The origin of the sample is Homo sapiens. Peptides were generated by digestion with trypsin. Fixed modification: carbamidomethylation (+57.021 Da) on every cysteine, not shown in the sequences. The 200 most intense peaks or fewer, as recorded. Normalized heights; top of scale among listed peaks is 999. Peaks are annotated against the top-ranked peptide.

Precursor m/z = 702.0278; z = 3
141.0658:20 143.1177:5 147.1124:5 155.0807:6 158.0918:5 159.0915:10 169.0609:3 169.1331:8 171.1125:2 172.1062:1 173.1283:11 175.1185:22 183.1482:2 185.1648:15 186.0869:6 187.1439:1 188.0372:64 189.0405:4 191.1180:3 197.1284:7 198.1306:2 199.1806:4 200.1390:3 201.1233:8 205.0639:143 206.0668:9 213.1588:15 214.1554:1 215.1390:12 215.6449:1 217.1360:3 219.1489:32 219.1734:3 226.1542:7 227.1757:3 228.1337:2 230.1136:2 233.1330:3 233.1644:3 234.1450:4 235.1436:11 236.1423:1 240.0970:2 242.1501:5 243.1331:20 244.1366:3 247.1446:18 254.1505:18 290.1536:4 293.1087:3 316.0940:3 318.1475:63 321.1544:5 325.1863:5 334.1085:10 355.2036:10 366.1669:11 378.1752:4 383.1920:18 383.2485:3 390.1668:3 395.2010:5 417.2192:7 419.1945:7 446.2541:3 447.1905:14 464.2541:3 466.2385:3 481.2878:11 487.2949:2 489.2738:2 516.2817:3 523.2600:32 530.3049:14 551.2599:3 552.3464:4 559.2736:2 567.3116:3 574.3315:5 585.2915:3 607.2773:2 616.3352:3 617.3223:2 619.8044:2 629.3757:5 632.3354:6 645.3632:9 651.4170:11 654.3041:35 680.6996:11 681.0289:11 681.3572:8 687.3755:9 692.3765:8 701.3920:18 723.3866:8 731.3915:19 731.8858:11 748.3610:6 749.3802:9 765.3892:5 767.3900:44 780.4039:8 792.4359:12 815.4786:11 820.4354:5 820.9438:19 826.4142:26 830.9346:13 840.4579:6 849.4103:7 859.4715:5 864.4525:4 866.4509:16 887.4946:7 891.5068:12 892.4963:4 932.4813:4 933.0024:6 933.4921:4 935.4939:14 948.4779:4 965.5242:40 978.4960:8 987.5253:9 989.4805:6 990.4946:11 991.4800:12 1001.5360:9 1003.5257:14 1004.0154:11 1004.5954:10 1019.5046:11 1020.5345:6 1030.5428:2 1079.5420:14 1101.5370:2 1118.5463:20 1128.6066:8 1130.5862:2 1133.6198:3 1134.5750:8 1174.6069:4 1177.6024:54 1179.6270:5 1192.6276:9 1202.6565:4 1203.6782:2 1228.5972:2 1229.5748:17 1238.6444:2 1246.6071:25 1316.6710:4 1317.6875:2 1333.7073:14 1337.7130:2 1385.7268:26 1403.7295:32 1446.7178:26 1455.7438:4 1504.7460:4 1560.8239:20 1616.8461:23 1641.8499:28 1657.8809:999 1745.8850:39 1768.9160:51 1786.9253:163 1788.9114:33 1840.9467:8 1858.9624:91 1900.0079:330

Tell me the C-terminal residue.
R, that is, arginine.

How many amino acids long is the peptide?
It contains 19 residues.

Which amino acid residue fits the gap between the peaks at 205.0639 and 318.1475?
Subtraction gives 113.0836, which matches the residue mass of leucine or isoleucine (L/I) (113.0841).

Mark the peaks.
y1 = 175.1185, y3 = 395.2010, y4 = 466.2385, y5 = 523.2600, y6 = 654.3041, y7 = 767.3900, y8 = 866.4509, y9 = 965.5242, y11 = 1177.6024, y12 = 1333.7073, y13²⁺ = 731.3915, y14 = 1560.8239, y15 = 1657.8809, y16 = 1786.9253, y17 = 1900.0079, b2 = 205.0639, b3 = 318.1475, b4 = 447.1905, y1-NH3 = 158.0918, y2-NH3 = 321.1544, y3-NH3 = 378.1752, y12-NH3 = 1316.6710, y15-H2O²⁺ = 820.4354, y16-H2O = 1768.9160, b2-CH4SO = 141.0658, b3-CH4SO = 254.1505, b4-CH4SO = 383.1920, a3 = 290.1536, a4 = 419.1945, internal-PV-CO = 169.1331, internal-VL-CO = 185.1648, internal-GAG = 186.0869, internal-PV = 197.1284, internal-VQ-CO = 200.1390, internal-VL = 213.1588, internal-LE-CO = 215.1390, internal-VQ = 228.1337, internal-LE = 243.1331, internal-PVQ = 325.1863, internal-M(ox)LE = 390.1668, internal-PVQR = 481.2878, internal-PV isotope = 198.1306, b2 isotope = 206.0668, internal-LE isotope = 244.1366

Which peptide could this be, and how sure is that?
GM(ox)LEPVQRPDVVLMGAGYR (confidence 99%)
Likely interfering peptide: GLKPGVVYEGQLISIQQYGHQEVTR/4 at m/z 700.63, with b2 = 171.1125, b6 = 552.3464, y5 = 632.3354, b7 = 651.4170, y7 = 826.4142, y8 = 989.4805, b11 = 1128.6066